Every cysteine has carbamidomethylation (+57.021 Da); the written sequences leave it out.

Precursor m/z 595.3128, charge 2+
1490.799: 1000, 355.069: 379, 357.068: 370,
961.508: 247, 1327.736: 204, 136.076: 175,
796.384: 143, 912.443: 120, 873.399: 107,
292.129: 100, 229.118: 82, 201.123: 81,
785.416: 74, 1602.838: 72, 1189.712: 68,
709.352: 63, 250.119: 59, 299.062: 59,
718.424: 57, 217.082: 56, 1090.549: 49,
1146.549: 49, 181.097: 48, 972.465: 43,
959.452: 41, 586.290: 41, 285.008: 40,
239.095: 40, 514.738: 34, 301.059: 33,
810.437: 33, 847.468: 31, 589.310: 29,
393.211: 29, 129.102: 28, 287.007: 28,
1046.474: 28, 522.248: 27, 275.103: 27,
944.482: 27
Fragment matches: [(718.424, "y6"), (847.468, "y7 +E"), (961.508, "y8 +N"), (1090.549, "y9 +E"), (229.118, "b2 +VE"), (944.482, "y8-NH3"), (201.123, "a2"), (136.076, "Y immonium")]
ID: VENEYTISVK[Label:13C(6)15N(2)]
Assignment confidence: high
Modified residues: a heavy SILAC label on K10
Calculated monoisotopic mass: 1188.6118 Da
Error: -0.6 ppm
Share of listed intensity explained: 18%
Bonds covered: 4 of 9
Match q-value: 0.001
Protein: Phosphoinositide 3-kinase adapter protein 1 (PIK3AP1, Q6ZUJ8)
Organism: Homo sapiens
Neutral mass: 1188.611 Da

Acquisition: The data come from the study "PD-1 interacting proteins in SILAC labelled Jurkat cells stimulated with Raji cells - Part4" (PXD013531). organism=Homo sapiens. Sample details: strain: Jurkat T cells with heavy-labelled Raji B cells; material: PD-1-OST affinity-purified complexes from cell lysate; extract: Strep-Tactin affinity purification. The peptides result from digestion with trypsin. Which instrument? Orbitrap Fusion Lumos. Charge deconvolution was applied to those fragments whose charge was readable.